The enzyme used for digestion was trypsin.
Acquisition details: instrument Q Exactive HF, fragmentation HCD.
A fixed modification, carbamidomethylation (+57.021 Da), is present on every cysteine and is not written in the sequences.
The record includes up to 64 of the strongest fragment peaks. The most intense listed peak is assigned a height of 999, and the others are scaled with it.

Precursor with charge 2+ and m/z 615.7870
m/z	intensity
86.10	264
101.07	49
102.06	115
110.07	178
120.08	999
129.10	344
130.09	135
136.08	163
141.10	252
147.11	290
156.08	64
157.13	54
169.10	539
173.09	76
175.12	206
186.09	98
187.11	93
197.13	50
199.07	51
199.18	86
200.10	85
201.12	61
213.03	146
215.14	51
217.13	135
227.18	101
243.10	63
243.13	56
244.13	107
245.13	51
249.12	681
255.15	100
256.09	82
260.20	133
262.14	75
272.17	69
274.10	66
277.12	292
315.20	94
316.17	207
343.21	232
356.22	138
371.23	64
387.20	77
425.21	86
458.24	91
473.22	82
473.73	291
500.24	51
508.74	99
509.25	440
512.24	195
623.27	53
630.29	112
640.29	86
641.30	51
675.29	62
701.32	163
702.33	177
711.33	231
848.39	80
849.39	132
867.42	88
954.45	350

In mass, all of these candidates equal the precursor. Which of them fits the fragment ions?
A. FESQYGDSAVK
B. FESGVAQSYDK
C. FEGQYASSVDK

Result: B, FESGVAQSYDK.

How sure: 99%
Peak assignments: 147.11 is y1, 262.14 is y2, 425.21 is y3, 512.24 is y4, 640.29 is y5, 711.33 is y6, 867.42 is y8, 954.45 is y9, 277.12 is b2, 129.10 is y1-H2O, 130.09 is y1-NH3, 244.13 is y2-H2O, 623.27 is y5-NH3, 701.32 is b7-H2O, 249.12 is a2, 200.10 is internal AQ, 256.09 is internal ESG-H2O, 274.10 is internal ESG, 101.07 is imm. Q, 102.06 is imm. E, 120.08 is imm. F, 136.08 is imm. Y